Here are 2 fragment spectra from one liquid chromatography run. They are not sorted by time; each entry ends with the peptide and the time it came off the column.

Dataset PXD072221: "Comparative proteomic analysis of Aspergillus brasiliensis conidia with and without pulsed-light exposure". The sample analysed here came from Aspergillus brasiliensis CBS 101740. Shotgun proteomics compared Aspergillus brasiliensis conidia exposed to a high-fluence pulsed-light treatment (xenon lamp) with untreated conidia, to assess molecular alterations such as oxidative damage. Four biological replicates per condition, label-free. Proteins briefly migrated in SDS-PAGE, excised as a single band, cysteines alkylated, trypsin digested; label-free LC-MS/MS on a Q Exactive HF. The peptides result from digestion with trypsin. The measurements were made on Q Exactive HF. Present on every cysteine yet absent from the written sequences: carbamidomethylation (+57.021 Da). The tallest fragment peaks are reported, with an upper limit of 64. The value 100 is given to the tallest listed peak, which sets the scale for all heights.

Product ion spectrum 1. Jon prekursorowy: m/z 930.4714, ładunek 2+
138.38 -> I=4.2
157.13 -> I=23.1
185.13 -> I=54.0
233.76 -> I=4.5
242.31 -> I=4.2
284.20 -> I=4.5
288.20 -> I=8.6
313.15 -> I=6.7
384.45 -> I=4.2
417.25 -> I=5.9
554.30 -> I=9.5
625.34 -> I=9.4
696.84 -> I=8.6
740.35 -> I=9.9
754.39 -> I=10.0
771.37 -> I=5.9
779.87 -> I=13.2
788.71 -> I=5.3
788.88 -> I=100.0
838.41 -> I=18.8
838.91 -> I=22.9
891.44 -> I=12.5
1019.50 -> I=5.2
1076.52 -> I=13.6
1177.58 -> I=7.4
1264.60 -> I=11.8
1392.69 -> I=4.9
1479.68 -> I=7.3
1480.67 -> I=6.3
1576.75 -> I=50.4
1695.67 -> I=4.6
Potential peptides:
1. AIVPSGASTGQHEAHELR (confidence 99%)
Ions assigned: 288.20 (y2); 417.25 (y3); 554.30 (y4); 625.34 (y5); 754.39 (y6); 891.44 (y7); 1019.50 (y8); 1076.52 (y9); 1177.58 (y10); 1264.60 (y11); 696.84 (y13++); 1479.68 (y14); 740.35 (y14++); 1576.75 (y15); 788.88 (y15++); 838.41 (y16++); 185.13 (b2); 284.20 (b3); 779.87 (y15-H2O++); 157.13 (a2); 313.15 (int. PSGA); 838.91 (y16++ 13C)
Elution time: 17.9 minutes

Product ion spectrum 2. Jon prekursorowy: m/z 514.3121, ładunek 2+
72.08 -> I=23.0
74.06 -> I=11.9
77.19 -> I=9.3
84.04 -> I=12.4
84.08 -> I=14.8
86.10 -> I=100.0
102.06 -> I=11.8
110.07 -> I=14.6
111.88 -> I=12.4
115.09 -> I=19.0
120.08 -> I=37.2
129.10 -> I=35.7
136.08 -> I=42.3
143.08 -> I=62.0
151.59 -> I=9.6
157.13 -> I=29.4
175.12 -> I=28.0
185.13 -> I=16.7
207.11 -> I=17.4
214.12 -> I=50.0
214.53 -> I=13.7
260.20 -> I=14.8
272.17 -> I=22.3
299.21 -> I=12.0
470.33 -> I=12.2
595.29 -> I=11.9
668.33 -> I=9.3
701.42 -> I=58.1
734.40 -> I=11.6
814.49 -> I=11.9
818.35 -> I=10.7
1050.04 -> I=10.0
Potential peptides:
1. AAAIGSSPIIK (confidence 99%)
Ions assigned: 260.20 (y2); 470.33 (y4); 701.42 (y7); 143.08 (b2); 214.12 (b3); 129.10 (y1-H2O); 115.09 (a2); 157.13 (int. AI-CO); 185.13 (int. AI); 84.08 (Imm-K-NH3); 86.10 (Imm-L/I)
Elution time: 32.1 minutes